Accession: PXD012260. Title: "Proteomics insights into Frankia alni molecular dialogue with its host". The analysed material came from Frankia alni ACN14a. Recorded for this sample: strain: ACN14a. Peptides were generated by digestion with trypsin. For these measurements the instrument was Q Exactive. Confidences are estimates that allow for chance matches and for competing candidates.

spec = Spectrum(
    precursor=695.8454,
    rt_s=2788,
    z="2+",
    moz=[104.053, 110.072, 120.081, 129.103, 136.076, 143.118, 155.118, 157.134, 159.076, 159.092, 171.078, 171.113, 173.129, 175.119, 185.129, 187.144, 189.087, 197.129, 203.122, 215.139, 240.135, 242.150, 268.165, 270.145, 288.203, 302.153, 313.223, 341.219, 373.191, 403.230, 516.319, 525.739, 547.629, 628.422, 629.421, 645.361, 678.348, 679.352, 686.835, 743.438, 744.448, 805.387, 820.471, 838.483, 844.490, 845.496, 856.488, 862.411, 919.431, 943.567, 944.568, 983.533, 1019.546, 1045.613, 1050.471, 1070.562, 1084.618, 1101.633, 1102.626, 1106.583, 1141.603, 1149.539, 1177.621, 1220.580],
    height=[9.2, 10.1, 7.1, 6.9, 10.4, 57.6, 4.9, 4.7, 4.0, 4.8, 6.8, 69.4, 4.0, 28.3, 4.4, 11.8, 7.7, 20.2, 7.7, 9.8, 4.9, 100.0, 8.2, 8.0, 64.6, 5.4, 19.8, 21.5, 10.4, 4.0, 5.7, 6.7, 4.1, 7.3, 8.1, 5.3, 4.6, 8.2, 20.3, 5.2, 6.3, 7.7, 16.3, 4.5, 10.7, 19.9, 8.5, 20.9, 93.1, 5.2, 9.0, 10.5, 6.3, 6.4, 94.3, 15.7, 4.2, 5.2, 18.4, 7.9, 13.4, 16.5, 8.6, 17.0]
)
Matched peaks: 175.119 y1 | 288.203 y2 | 403.230 y3 | 516.319 y4 | 645.361 y5 | 805.387 y6 | 862.411 y7 | 919.431 y8 | 1050.471 y9 | 525.739 y9²⁺ | 1149.539 y10 | 1220.580 y11 | 171.113 b2 | 242.150 b3 | 341.219 b4 | 143.118 a2 | 313.223 a4 | 686.835 parent-H2O²⁺ | 302.153 int. AVM | 104.053 immonium M
Interpretation: AVAVMGGC(+57.02)ELDLR (confidence 0.99)
Chemical formula: C57H99N17O19S2 | Intensity explained: 64% | Cleavages seen: 11 of 12 | Protein match: Uncharacterized protein (FRAAL2404, Q0RN40) | Protein's organism: Frankia alni | Order not fixed by the main ion series: A1-V2